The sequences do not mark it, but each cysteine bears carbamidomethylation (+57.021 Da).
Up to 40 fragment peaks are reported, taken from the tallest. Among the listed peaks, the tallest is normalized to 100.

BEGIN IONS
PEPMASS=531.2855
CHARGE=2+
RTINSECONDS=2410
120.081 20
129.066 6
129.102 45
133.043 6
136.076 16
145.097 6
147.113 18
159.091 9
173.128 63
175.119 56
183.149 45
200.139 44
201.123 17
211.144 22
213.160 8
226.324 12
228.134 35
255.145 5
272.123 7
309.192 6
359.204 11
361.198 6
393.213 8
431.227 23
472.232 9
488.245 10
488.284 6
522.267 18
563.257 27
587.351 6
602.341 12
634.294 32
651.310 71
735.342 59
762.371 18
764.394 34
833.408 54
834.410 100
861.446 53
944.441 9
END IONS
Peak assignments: y1 +R 175.119, y3 +SP 359.204, y4 +E 488.245, y5 +Y 651.310, y6 +I 764.394, y7 +P 861.446, y7++ 431.227, b2 +TV 201.123, y2-NH3 255.145, a2 173.128, imm(Y) 136.076
Proposed sequence: TVPIYESPR - 0.50 or TVPLYESPR - 0.50
Neutral mass: 1060.556 Da

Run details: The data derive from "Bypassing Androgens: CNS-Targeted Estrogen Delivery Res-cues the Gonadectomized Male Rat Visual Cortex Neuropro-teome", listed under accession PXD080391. Sample from Rattus norvegicus. The study asks how androgen deprivation by orchiectomy changes the visual cortex proteome of male Brown Norway rats. It also tests whether brain-targeted estradiol delivery from DHED prodrug eye drops reverses these changes. The discovery comparison is intact (naive) versus orchiectomized rats, n=5 each; a second set compares orchiectomized rats given DHED or vehicle eye drops for 21 days. Recorded for this sample: strain: Brown Norway; material: visual cortex. The digestion used trypsin. These spectra were measured on Orbitrap Exploris 480.